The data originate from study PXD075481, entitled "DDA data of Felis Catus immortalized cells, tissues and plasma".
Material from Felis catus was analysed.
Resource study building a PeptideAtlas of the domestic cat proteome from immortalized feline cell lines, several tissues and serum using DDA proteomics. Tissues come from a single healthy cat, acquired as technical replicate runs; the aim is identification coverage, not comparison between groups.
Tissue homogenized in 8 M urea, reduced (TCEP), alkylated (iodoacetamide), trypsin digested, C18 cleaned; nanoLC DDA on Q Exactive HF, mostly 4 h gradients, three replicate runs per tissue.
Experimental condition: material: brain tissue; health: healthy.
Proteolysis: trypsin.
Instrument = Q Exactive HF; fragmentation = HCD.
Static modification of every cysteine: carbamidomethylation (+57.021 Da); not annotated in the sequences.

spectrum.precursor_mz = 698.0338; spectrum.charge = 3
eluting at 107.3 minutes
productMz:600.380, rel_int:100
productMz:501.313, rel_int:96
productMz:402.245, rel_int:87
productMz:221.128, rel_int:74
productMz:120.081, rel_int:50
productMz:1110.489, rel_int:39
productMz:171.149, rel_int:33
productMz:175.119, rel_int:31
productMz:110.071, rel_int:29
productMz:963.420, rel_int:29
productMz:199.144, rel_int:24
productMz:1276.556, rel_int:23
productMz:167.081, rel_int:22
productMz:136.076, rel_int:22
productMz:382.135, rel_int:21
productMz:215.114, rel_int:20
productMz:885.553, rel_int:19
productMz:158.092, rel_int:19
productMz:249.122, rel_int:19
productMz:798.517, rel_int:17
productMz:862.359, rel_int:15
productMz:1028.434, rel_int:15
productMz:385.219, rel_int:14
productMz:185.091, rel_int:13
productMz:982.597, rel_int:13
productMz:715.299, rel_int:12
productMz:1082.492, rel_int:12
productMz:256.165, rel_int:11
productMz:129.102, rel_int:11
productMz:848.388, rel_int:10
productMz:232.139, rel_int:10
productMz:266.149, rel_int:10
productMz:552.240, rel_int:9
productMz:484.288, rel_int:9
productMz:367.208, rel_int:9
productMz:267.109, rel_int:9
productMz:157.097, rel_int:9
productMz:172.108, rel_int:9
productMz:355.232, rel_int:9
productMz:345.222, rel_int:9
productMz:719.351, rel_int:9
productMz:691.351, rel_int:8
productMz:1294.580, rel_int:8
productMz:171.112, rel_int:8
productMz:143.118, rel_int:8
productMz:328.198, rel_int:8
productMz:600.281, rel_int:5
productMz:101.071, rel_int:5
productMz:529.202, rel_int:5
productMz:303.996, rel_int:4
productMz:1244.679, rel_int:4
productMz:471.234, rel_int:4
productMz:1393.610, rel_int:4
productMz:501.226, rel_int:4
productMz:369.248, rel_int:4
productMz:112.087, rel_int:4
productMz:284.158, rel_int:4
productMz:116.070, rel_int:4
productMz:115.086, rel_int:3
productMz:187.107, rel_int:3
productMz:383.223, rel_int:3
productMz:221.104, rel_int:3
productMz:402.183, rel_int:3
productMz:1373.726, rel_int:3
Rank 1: TFYGLHEDFPSVVVVGLGR 0.99
PTMs: none
Formula: C98H146N24O27
Theoretical neutral mass: 2091.0789 Da
Mass error: +0.3 ppm
Bonds covered: 13 of 18
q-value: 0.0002
Protein: Cytosol aminopeptidase (LAP3, A0ABI7ZES9)
Position in protein: 85-103
Organism: Felis catus
Neutral mass: 2091.080 Da
Residues the ladder does not order: T1-F2, Y3-H6
Ions assigned:
productMz:600.380, rel_int:100, annotation:y6
productMz:501.313, rel_int:96, annotation:y5
productMz:402.245, rel_int:87, annotation:y4
productMz:221.128, rel_int:74, annotation:a2
productMz:120.081, rel_int:50, annotation:imm. F
productMz:1110.489, rel_int:39, annotation:b9
productMz:171.149, rel_int:33, annotation:internal-VV-CO
productMz:175.119, rel_int:31, annotation:y1
productMz:110.071, rel_int:29, annotation:imm. H
productMz:963.420, rel_int:29, annotation:b8
productMz:199.144, rel_int:24, annotation:internal-VV
productMz:1276.556, rel_int:23, annotation:b11-H2O
productMz:167.081, rel_int:22, annotation:internal-PS-H2O
productMz:136.076, rel_int:22, annotation:imm. Y
productMz:382.135, rel_int:21, annotation:internal-HED
productMz:215.114, rel_int:20, annotation:y2-NH3
productMz:885.553, rel_int:19, annotation:y9
productMz:158.092, rel_int:19, annotation:y1-NH3
productMz:249.122, rel_int:19, annotation:b2
productMz:798.517, rel_int:17, annotation:y8
productMz:862.359, rel_int:15, annotation:unassigned
productMz:1028.434, rel_int:15, annotation:unassigned
productMz:385.219, rel_int:14, annotation:y4-NH3
productMz:185.091, rel_int:13, annotation:internal-PS
productMz:982.597, rel_int:13, annotation:y10
productMz:715.299, rel_int:12, annotation:unassigned
productMz:1082.492, rel_int:12, annotation:a9
productMz:256.165, rel_int:11, annotation:internal-VVG
productMz:129.102, rel_int:11, annotation:internal-VG-CO
productMz:848.388, rel_int:10, annotation:b7
productMz:232.139, rel_int:10, annotation:y2
productMz:266.149, rel_int:10, annotation:internal-PSV-H2O
productMz:552.240, rel_int:9, annotation:unassigned
productMz:484.288, rel_int:9, annotation:y5-NH3
productMz:367.208, rel_int:9, annotation:unassigned
productMz:267.109, rel_int:9, annotation:internal-HE
productMz:157.097, rel_int:9, annotation:internal-VG
productMz:172.108, rel_int:9, annotation:unassigned
productMz:355.232, rel_int:9, annotation:internal-VVVG
productMz:345.222, rel_int:9, annotation:y3
productMz:719.351, rel_int:9, annotation:b6
productMz:691.351, rel_int:8, annotation:a6
productMz:1294.580, rel_int:8, annotation:b11
productMz:171.112, rel_int:8, annotation:internal-GL
productMz:143.118, rel_int:8, annotation:internal-GL-CO
productMz:328.198, rel_int:8, annotation:y3-NH3
productMz:600.281, rel_int:5, annotation:unassigned
productMz:101.071, rel_int:5, annotation:unassigned
productMz:529.202, rel_int:5, annotation:internal-HEDF
productMz:303.996, rel_int:4, annotation:unassigned
productMz:1244.679, rel_int:4, annotation:y12
productMz:471.234, rel_int:4, annotation:internal-YGLH
productMz:1393.610, rel_int:4, annotation:unassigned
productMz:501.226, rel_int:4, annotation:unassigned
productMz:369.248, rel_int:4, annotation:internal-VVGL
productMz:112.087, rel_int:4, annotation:imm. R-NH3
productMz:284.158, rel_int:4, annotation:internal-PSV
productMz:116.070, rel_int:4, annotation:unassigned
productMz:115.086, rel_int:3, annotation:unassigned
productMz:187.107, rel_int:3, annotation:internal-SV
productMz:383.223, rel_int:3, annotation:unassigned
productMz:221.104, rel_int:3, annotation:unassigned
productMz:402.183, rel_int:3, annotation:unassigned
productMz:1373.726, rel_int:3, annotation:y13